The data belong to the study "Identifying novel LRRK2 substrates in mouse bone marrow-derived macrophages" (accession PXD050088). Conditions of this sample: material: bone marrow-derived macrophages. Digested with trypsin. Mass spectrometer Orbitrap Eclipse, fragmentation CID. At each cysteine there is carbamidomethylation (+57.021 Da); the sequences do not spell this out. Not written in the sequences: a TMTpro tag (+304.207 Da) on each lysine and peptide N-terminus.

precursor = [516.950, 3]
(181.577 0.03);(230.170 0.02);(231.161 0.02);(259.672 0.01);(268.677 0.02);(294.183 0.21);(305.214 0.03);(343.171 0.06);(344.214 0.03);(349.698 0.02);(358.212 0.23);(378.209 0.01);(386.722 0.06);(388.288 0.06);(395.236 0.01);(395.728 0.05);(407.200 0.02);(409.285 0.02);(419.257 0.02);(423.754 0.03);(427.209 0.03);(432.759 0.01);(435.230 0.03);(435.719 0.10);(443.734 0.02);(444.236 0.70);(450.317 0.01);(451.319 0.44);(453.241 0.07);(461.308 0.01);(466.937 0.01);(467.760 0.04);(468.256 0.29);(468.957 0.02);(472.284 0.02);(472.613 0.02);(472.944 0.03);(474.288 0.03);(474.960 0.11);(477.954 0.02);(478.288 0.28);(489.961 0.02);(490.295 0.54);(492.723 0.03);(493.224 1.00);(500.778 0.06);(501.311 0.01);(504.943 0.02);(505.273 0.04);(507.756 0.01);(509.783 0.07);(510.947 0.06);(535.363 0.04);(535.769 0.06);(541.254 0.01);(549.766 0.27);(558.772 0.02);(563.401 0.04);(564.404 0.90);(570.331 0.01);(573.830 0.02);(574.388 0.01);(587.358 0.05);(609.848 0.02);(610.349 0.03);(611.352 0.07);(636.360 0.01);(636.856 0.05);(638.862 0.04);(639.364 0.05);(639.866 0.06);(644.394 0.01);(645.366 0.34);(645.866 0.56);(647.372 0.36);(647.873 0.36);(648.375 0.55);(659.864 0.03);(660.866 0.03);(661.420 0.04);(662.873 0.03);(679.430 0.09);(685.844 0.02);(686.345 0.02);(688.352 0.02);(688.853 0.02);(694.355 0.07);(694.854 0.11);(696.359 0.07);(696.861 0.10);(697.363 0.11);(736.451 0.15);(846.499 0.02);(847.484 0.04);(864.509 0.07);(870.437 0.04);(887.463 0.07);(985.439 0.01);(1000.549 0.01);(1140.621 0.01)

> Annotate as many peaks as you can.
231.161 [b(1)^2] | 259.672 [b(2)^2] | 294.183 [b(3)-H3PO4^2] | 305.214 [whole tag] | 343.171 [b(3)^2] | 358.212 [b(4)-H3PO4^2] | 386.722 [b(5)-H3PO4^2] | 407.200 [b(4)^2] | 423.754 [y(5)-H2O^2] | 432.759 [y(5)^2] | 444.236 [b(6)-H3PO4^2] | 451.319 [y(1)] | 493.224 [b(6)^2] | 500.778 [b(7)-H3PO4^2] | 501.311 [b(2)-NH3] | 510.947 [parent-H2O^3] | 541.254 [b(7)-NH3^2] | 549.766 [b(7)^2] | 564.404 [y(2)] | 587.358 [b(3)-H3PO4] | 661.420 [y(3)-H2O] | 679.430 [y(3)] | 736.451 [y(4)] | 846.499 [y(5)-H2O] | 847.484 [y(5)-NH3] | 864.509 [y(5)] | 887.463 [b(6)-H3PO4] | 985.439 [b(6)] | 1000.549 [b(7)-H3PO4]

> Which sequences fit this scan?
RGS(ph)QGDIK
ID confidence: almost certain